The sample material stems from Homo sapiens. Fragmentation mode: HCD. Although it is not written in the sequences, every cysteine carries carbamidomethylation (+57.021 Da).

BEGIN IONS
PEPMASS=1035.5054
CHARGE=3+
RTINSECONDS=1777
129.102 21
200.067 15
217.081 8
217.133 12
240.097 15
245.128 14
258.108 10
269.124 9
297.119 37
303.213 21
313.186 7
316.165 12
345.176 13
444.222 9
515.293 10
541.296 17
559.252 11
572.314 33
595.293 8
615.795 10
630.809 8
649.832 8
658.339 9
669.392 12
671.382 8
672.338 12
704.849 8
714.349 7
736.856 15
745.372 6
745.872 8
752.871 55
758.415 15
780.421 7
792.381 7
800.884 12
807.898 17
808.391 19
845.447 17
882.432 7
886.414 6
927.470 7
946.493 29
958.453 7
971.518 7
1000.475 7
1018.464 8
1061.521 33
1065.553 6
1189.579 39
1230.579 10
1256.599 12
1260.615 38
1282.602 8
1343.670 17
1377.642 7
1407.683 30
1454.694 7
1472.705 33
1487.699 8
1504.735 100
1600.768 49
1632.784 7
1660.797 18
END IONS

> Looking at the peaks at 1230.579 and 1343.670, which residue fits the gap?
Delta = 113.091; match: leucine or isoleucine (L/I) (residue mass 113.084).

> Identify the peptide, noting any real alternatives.
KSEPVKEESSELEQPFAQDTSSVGPDRK (confidence 99%)

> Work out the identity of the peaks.
129.102 is y1-H2O, 217.081 is SE internal, 217.133 is PF-CO internal, 240.097 is EQ-H2O internal, 245.128 is PF internal, 258.108 is EQ internal, 303.213 is y2, 316.165 is PFA internal, 345.176 is b3, 444.222 is QPFA internal, 515.293 is y4, 541.296 is b5, 559.252 is PFAQD internal, 572.314 is y5, 595.293 is y11 2+, 615.795 is b11 2+, 630.809 is y12 2+, 669.392 is b6, 671.382 is y6, 672.338 is b12 2+, 736.856 is b13 2+, 752.871 is y14 2+, 758.415 is y7, 780.421 is b7-H2O, 792.381 is b14-NH3 2+, 800.884 is b14 2+, 807.898 is y15-H2O 2+, 808.391 is y15-NH3 2+, 845.447 is y8, 927.470 is b8, 946.493 is y9, 1061.521 is y10, 1189.579 is y11, 1230.579 is b11, 1260.615 is y12, 1282.602 is y23 2+, 1343.670 is b12, 1407.683 is y13, 1454.694 is b13-H2O, 1472.705 is b13, 1487.699 is y14-NH3, 1504.735 is y14, 1600.768 is b14, 1632.784 is y15

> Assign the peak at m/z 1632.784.
The identity of the m/z 1632.784 peak is y15: the last 15 residues (QPFAQDTSSVGPDRK), charge 1+.